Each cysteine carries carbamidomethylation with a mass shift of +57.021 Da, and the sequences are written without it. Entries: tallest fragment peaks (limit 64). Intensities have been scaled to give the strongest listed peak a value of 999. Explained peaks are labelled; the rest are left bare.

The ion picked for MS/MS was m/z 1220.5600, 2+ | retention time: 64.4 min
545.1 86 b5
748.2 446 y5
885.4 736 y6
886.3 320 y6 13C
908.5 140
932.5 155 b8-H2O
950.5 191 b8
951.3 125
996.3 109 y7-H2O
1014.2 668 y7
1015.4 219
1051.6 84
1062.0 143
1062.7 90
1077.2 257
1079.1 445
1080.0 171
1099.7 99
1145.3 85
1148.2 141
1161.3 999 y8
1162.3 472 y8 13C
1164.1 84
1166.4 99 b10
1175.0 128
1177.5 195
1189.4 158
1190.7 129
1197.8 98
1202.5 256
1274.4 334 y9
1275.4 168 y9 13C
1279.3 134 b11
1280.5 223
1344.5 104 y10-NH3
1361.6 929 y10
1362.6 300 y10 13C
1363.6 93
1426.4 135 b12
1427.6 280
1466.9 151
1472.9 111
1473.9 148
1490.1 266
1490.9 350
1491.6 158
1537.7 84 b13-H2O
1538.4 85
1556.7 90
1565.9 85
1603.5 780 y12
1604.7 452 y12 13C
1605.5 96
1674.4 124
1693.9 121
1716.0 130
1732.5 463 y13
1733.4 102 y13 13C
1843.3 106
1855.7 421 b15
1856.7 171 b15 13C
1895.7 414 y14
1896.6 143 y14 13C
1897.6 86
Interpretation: VGMKEYELESLFEHYCYSR
Confidence: 99%
Competing matches: nothing close
Modifications: only the fixed ones
Error: +7.3 ppm
Explained intensity: 62%
Cleavages seen: 11 of 18
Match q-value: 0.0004
Protein: Xaa-Pro dipeptidase (PEPD, P12955)
Protein positions: 215-233
Measured neutral mass: 2439.105 Da
Residues the ladder does not order: V1-E5, C16-R19

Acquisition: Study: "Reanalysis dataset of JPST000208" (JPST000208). This sample is of Homo sapiens origin. SILAC-labelled cell lysates (SW480 light, SW620 heavy) mixed, digested, separated by strong cation exchange fractionation followed by reversed-phase nanoLC-MS/MS with CID on an LTQ Orbitrap Velos. Conditions of this sample: material: cultured cells; health: colorectal cancer; mixed cell lines: SW480 (non-metastatic) and SW620 (metastatic). The proteins were cleaved with trypsin. Run on LTQ Orbitrap Velos. Fragment tolerance: 0.5 m/z.